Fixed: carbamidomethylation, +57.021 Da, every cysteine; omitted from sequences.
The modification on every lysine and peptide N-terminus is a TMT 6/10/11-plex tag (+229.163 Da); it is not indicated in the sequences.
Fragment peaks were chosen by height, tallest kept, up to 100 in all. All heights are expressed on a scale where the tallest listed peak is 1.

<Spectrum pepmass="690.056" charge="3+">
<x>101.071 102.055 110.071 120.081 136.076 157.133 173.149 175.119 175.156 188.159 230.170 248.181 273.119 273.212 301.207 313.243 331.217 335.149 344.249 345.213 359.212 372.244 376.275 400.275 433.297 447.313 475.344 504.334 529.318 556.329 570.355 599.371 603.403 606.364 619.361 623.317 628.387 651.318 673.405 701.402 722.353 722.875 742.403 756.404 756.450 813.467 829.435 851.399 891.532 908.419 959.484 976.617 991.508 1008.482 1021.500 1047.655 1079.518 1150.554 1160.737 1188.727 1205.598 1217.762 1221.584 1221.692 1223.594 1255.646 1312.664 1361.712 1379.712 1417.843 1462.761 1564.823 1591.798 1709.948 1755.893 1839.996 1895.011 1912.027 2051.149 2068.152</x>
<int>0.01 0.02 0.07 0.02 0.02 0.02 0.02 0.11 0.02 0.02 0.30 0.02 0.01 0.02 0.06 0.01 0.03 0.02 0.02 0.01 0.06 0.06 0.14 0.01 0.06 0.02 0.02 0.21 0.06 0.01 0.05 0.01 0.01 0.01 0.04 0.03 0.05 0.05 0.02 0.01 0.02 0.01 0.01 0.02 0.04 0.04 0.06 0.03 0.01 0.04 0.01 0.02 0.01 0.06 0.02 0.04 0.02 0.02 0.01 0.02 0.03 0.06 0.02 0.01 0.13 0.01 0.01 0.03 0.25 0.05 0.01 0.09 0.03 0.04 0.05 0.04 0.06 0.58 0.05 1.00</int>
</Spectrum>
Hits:
1. EYEAEGIAKDGAK (99%)
Molecular formula: C83[13C]12H153N18[15N]3O29; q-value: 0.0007; Source protein: Methylcrotonoyl-CoA carboxylase beta chain, mitochondrial (MCCC2, Q9HCC0); Species: Homo sapiens; Residues whose order the peaks leave open: Y2-E3
Annotation: 376.275 y1, 447.313 y2, 504.334 y3, 619.361 y4, 976.617 y5, 1047.655 y6, 1160.737 y7, 1217.762 y8, 1417.843 y10, 1709.948 y12, 359.212 b1, 651.318 b3, 722.353 b4, 851.399 b5, 908.419 b6, 1021.500 b7, 1564.823 b10, 331.217 a1, 623.317 a3, 2068.152 precursor, 102.055 E immonium, 136.076 Y immonium, 230.170 whole tag

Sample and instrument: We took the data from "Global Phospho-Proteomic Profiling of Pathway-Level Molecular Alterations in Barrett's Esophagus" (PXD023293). The specimen is from Homo sapiens. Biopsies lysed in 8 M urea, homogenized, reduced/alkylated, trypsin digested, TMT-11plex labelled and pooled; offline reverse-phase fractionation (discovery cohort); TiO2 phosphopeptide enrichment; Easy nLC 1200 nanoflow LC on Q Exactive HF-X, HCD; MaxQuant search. Recorded for this sample: material: esophageal biopsy; multiplexed: Barrett's esophagus, paired adjacent normal and non-Barrett's control biopsies. Peptides were produced with trypsin as the protease. MS/MS acquired on Q Exactive HF-X. Fragment m/z values are singly charged equivalents where a charge could be assigned, and as recorded otherwise.